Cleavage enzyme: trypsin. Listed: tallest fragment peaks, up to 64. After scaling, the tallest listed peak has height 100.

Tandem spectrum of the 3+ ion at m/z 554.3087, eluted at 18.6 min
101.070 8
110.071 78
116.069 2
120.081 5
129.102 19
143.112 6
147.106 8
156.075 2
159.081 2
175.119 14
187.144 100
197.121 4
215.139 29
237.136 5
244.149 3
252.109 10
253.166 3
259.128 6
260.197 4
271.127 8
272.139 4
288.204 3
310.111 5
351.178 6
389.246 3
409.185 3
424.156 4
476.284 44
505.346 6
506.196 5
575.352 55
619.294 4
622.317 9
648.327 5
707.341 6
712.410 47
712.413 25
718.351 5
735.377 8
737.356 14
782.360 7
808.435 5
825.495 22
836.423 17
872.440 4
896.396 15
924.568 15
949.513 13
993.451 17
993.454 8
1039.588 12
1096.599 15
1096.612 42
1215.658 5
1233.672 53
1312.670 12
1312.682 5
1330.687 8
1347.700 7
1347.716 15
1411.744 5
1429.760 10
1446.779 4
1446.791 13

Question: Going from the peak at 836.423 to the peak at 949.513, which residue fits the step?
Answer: The residue mass of leucine or isoleucine (L/I) is 113.084, which matches the gap of 113.090.

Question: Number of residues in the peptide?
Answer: 15 residues long.

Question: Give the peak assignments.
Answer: 175.119: y1, 288.204: y2, 389.246: y3, 476.284: y4, 575.352: y5, 712.410: y6, 825.495: y7, 924.568: y8, 1039.588: y9, 1096.612: y10, 1233.672: y11, 1347.716: y12, 1446.779: y13, 215.139: b2, 737.356: b7, 836.423: b8, 949.513: b9, 1215.658: y11-H2O, 1330.687: y12-NH3, 1429.760: y13-NH3, 187.144: a2, 808.435: a8, 237.136: int HV, 252.109: int NH, 351.178: int VNH, 409.185: int HGDV, 424.156: int NHGD, 110.071: Imm-H

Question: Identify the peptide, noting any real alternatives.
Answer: TIVNHGDVLHVSTLR (near certain)
Further peaks fit a co-eluting peptide: LPNYDDELK (2+, m/z 553.77): 260.197: y2, 619.294: y5, 782.360: y6, 896.396: y7, 993.454: y8